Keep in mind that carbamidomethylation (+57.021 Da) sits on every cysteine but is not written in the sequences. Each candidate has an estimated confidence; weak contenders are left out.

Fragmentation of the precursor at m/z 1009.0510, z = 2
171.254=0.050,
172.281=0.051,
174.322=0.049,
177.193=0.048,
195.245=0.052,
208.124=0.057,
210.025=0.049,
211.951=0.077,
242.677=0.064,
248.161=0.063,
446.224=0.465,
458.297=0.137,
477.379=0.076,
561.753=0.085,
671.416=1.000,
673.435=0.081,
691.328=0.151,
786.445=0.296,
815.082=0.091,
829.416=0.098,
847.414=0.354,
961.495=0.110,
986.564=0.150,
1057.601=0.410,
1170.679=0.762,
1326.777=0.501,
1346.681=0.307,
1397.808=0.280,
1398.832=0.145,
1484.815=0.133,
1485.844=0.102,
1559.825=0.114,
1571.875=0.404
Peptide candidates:
1) KTTDSSAGVLATVDGRPITK (near certain, 99%)
Mods: none; Formula: C85H149N25O31; Monoisotopic mass: 2016.0851 Da; Explained intensity: 77%; Bond coverage: 10 of 19; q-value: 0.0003; Observed mass: 2016.087 Da; Residues whose order the peaks leave open: K1-D4, G8-V9, T12-V13, G15-R16, P17-I18, T19-K20
Identified fragments: y6 (671.416) | y11 (1170.679) | y13 (1326.777) | b4 (446.224) | y10 (1057.601) | y16 (1571.875) | b9 (847.414) | b14 (1346.681) | y7 (786.445) | y14 (1397.808) | b7 (691.328) | y9 (986.564) | y4 (458.297) | y2 (248.161)

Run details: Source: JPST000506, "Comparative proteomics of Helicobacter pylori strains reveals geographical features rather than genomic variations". Sample details: organism: Helicobacter pylori. The peptides come from proteins digested with trypsin.